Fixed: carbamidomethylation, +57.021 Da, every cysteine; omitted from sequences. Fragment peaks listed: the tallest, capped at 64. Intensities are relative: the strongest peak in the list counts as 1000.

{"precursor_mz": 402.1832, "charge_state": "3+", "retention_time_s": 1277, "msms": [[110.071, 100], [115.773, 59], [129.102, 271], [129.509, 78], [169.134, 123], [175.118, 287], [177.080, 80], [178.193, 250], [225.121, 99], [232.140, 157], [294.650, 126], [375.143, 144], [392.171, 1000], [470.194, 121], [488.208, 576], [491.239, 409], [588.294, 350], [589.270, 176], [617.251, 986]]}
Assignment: TRDDEPVCGR
Est. probability: 99%
Mass error: -2.0 ppm; Explained intensity: 77%; Bonds covered: 6 of 9; From protein: Adipocyte plasma membrane-associated protein (APMAP, Q9HDC9); Location: 142-151; Species: Homo sapiens; Precursor neutral mass: 1203.528 Da; Order taken from the database: T1-D4
Matched peaks: 175.118 [y1]; 232.140 [y2]; 392.171 [y3]; 491.239 [y4]; 588.294 [y5]; 294.650 [y5(2+)]; 488.208 [b4]; 617.251 [b5]; 375.143 [y3-17]; 470.194 [b4-18]

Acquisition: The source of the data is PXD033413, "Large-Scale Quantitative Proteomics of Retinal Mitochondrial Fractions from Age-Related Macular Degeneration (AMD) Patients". The specimen is from Homo sapiens. The digestion used trypsin. The instrument used was Orbitrap Fusion Lumos.